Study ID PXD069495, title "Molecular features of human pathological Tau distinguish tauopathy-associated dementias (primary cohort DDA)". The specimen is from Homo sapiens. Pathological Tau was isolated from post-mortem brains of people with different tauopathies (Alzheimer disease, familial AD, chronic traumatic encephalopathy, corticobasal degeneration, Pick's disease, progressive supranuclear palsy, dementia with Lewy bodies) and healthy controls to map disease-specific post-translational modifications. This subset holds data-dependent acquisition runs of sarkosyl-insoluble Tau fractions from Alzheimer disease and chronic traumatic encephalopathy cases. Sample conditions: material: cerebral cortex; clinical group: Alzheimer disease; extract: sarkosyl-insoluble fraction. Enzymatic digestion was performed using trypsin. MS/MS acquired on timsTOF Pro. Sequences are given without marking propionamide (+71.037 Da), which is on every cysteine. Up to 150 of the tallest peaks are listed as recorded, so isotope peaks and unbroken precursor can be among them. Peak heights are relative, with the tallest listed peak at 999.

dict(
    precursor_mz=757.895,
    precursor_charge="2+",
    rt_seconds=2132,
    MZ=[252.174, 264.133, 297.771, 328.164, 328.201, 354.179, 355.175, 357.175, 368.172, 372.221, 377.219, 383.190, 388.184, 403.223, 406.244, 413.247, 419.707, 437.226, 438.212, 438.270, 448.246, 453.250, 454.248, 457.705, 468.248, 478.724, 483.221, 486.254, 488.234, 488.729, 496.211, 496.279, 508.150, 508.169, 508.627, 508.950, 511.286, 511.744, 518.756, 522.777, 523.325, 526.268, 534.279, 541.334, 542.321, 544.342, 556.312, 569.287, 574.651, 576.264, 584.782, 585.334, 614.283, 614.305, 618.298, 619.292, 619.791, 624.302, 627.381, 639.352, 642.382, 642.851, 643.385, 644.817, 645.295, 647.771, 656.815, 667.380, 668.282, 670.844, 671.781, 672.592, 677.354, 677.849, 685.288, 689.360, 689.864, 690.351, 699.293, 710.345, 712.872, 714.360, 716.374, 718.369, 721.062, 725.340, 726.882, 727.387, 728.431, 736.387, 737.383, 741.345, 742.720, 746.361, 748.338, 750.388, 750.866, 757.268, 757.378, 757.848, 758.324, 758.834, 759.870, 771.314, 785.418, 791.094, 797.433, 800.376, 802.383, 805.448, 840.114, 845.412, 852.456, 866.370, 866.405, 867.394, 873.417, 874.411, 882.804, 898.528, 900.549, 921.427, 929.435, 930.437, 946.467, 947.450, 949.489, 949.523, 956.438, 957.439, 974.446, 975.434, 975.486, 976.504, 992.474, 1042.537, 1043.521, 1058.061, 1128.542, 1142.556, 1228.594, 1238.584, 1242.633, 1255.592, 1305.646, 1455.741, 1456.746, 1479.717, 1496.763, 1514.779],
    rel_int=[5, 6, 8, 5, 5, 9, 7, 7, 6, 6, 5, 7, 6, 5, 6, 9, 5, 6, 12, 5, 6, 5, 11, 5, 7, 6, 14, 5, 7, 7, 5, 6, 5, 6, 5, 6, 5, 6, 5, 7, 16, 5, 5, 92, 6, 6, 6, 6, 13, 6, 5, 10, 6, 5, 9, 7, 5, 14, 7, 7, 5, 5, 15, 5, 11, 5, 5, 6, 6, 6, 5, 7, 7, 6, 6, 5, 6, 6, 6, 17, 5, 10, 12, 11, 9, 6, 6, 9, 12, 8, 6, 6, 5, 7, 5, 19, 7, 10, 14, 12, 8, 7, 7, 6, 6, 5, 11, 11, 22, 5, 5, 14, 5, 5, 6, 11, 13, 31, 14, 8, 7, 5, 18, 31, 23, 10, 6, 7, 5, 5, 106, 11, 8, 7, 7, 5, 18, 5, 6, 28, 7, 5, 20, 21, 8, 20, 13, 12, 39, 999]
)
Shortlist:
1) RPNPCAYTPPSLK | highly likely, 90%
Modified residues: only the fixed ones; Chemical formula: C67H107N19O19S; Calculated monoisotopic mass: 1513.7711 Da; Backbone bonds with an ion: 5 of 12; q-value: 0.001; Taxon: Homo sapiens; Order taken from the database: R1-A6, L12-K13
Fragment assignments: 541.334 is y5 | 642.382 is y6 | 805.448 is y7 | 403.223 is y7(2+) | 710.345 is b6 | 873.417 is b7 | 974.446 is b8 | 584.782 is b10(2+) | 1255.592 is b11 | 523.325 is y5-H2O | 670.844 is y12-H2O(2+) | 956.438 is b8-H2O | 957.439 is b8-NH3 | 478.724 is b8-H2O(2+) | 576.264 is b10-NH3(2+) | 1238.584 is b11-NH3 | 619.292 is b11-H2O(2+) | 845.412 is a7 | 1514.779 is prec | 619.791 is b11-H2O(2+)+i